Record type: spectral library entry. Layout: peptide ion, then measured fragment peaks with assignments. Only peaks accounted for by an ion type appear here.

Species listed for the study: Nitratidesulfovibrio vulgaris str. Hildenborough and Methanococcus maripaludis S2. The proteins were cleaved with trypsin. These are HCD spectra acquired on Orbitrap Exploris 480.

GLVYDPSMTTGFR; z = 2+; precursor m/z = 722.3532
104.053/45 "imm. M";
120.081/197 "imm. F";
136.076/175 "imm. Y";
143.118/143 "a(2)";
171.113/213 "b(2)";
175.120/44 "y(1)";
185.166/31 "internal LV-CO";
213.162/21 "internal LV";
235.144/61 "internal VY-CO";
251.102/52 "internal YD-CO";
263.141/22 "internal VY";
270.182/206 "b(3)";
279.099/31 "internal YD";
378.167/73 "internal VYD";
448.719/150 "y(8)(2+)";
480.259/27 "y(4)";
712.340/44 "y(6)";
799.380/60 "y(7)";
878.425/25 "y(8)-H2O";
896.432/1000 "y(8)";
1011.458/279 "y(9)";
1174.523/345 "y(10)"
Certainty: 99%